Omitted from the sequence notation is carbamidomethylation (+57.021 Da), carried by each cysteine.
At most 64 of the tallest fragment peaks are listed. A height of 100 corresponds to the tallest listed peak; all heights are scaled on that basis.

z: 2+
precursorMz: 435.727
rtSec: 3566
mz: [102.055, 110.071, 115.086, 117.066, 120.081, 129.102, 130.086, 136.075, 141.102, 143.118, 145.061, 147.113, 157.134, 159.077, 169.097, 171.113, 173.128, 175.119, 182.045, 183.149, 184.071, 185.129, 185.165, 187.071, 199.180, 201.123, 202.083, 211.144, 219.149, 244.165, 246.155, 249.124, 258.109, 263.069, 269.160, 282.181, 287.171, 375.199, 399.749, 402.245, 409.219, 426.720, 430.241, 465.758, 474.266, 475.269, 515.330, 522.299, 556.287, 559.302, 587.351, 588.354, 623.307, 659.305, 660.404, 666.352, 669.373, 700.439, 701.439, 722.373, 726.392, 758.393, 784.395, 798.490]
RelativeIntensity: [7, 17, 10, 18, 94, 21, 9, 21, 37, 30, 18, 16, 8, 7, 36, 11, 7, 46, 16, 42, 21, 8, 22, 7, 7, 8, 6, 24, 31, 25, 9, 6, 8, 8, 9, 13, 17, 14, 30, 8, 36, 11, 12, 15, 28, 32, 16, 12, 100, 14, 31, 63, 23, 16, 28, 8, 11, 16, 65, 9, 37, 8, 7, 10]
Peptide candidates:
#1 GSGLFYAR [secure, 99%]
Mods: none | Elemental formula: C40H59N11O11 | Monoisotopic mass: 869.4396 Da | Intensity explained: 32% | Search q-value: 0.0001 | Measured neutral mass: 869.439 Da
Interpreted peaks: 556.287 = y4, 120.081 = imm(F), 175.119 = y1, 726.392 = y6, 409.219 = y3, 184.071 = b3-H2O, 136.075 = imm(Y), 145.061 = b2, 117.066 = a2, 669.373 = y5, 426.720 = prec-H2O++, 246.155 = y2, 202.083 = b3
Another precursor seems to contribute: APLLVAER, charge 2, m/z 434.77; its peaks: 169.097 = b2, 282.181 = b3, 375.199 = y3, 474.266 = y4, 587.351 = y5, 700.439 = y6

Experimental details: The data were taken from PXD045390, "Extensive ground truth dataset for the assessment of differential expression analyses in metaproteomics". The digest was prepared with trypsin. MS/MS on Orbitrap Exploris 480, fragmentation by HCD.